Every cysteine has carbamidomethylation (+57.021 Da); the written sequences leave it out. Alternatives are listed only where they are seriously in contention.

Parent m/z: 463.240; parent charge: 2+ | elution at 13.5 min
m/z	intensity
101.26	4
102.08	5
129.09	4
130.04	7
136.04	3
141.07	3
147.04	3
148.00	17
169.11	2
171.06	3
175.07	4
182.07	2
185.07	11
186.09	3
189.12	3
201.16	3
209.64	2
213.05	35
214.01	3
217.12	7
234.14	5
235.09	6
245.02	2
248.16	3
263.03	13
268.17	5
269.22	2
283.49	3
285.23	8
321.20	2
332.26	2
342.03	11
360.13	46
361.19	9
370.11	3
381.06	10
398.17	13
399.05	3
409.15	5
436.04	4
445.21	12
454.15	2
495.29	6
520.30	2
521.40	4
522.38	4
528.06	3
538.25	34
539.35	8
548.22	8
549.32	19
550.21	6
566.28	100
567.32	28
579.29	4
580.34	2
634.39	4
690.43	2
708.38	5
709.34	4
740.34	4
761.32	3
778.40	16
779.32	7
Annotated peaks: y1 +E = 148.00 | y2 +D = 263.03 | y3 +P = 360.13 | b2 +QR = 285.23 | b3 +L = 398.17 | b4 +P = 495.29 | b5 +A = 566.28 | b7 +PD = 778.40 | y1-18 = 130.04 | y2-18 = 245.02 | y3-18 = 342.03 | b2-17 = 268.17 | b5-18 = 548.22 | b5-17 = 549.32 | b7-17 = 761.32 | y3 13C = 361.19 | b3 13C = 399.05 | b5-17 13C = 550.21 | b5 13C = 567.32
First choice: QRLPAPDE, probability 99%
Mods: none; Theoretical neutral mass: 924.4665 Da; Share of listed intensity explained: 57%; Bond coverage: 6 of 7; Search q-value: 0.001; Specificity: one end was not made by the enzyme; Order not fixed by the main ion series: Q1-R2

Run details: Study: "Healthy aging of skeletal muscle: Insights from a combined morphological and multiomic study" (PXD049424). The sample derives from Homo sapiens. Recorded for this sample: material: skeletal muscle biopsy; clinical group: healthy (no neuromuscular disorder); extract: whole tissue protein lysate, tryptic digest. The peptides result from digestion with trypsin. Which instrument and fragmentation? Orbitrap Fusion Lumos and HCD. Fragments were measured at unit resolution, so match them within 0.5 m/z.